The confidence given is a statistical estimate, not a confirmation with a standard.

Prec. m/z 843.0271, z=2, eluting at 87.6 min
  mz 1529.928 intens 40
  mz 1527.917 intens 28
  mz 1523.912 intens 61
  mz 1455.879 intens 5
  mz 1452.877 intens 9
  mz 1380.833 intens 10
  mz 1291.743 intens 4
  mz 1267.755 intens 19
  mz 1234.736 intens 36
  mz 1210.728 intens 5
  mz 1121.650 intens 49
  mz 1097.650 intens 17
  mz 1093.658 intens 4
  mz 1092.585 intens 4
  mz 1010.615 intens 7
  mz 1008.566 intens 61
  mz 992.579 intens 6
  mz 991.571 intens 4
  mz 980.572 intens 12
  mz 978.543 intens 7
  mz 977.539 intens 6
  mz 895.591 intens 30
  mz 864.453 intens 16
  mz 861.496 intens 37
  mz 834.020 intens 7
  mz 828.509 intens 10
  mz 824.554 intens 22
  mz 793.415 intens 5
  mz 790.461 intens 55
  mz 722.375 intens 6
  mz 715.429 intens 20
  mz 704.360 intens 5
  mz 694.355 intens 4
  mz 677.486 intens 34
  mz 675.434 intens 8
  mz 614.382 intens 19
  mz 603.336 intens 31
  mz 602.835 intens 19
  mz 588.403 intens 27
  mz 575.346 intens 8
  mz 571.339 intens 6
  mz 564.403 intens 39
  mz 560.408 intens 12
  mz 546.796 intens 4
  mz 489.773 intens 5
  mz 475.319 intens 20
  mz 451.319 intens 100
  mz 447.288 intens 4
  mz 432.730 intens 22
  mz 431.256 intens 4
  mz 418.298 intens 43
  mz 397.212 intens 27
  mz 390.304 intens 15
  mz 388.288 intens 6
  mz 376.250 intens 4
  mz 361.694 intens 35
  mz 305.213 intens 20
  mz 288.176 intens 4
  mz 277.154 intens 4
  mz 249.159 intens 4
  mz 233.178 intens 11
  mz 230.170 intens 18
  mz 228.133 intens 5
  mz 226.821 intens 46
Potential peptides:
  [TMTpro]-LGLSDAFLIK[TMTpro], 0.99
Molecular formula: C67[13C]14H135N13[15N]4O20
Calculated monoisotopic mass: 1684.0420 Da
Backbone bonds with an ion: 9 of 9
Order not shown by the fragments: none
Annotation: 451.319 y1, 564.403 y2, 677.486 y3, 824.554 y4, 895.591 y5, 1010.615 y6, 1097.650 y7, 1210.728 y8, 1267.755 y9, 418.298 b1, 475.319 b2, 588.403 b3, 675.434 b4, 790.461 b5, 861.496 b6, 1008.566 b7, 1121.650 b8, 1234.736 b9, 390.304 a1, 560.408 a3, 980.572 a7, 1093.658 a8, 834.020 precursor-H2O²⁺, 305.213 intact tag
Probably mixed in: [TMTpro]-AAQM[Oxidation]AALNLSEIYLTYK[TMTpro]/3 at m/z 842.14, with 447.288 b2, 575.346 b3, 614.382 y2, 715.429 y3, 793.415 b5, 828.509 y4, 864.453 b6, 977.539 b7, 991.571 y5

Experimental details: Peptides were generated by digestion with trypsin. What were the spectra measured on? Orbitrap Fusion Lumos.